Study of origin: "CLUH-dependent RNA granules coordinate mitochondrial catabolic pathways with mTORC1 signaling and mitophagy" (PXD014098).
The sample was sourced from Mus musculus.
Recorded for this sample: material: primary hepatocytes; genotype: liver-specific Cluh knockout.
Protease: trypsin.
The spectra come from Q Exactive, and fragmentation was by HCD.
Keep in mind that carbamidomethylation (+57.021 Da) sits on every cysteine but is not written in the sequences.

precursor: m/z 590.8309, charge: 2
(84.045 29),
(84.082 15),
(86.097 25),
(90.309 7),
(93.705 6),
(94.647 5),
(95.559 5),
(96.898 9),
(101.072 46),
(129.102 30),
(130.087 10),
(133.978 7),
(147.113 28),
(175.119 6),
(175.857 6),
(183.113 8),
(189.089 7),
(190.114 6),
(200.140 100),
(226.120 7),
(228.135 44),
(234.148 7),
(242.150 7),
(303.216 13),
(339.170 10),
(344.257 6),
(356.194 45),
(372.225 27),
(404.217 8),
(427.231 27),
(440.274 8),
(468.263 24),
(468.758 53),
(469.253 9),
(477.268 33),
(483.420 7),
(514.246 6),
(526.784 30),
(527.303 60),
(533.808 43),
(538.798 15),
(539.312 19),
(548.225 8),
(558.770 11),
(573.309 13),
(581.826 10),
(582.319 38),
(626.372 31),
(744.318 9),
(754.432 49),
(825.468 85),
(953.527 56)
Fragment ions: 147.113 y1 +K | 303.216 y2 +R | 440.274 y3 +H | 527.303 y4 +S | 626.372 y5 +V | 754.432 y6 +Q | 825.468 y7 +A | 953.527 y8 +Q | 477.268 y8^2+ | 533.808 y9^2+ +L | 228.135 b2 +NL | 356.194 b3 +Q | 427.231 b4 +A | 129.102 y1-H2O | 130.087 y1-NH3 | 468.263 y8-H2O^2+ | 468.758 y8-NH3^2+ | 339.170 b3-NH3 | 200.140 a2 | 581.826 precursor-H2O^2+ | 582.319 precursor-NH3^2+ | 242.150 int LQ | 84.045 imm(Q-NH3) | 84.082 imm(K-NH3) | 86.097 imm(L/I) | 101.072 imm(Q)
Rank 1: NLQAQVSHRK, near certain, 99%
Formula: C49H85N19O15
Calculated mass: 1179.6473 Da
Mass error: -0.0 ppm
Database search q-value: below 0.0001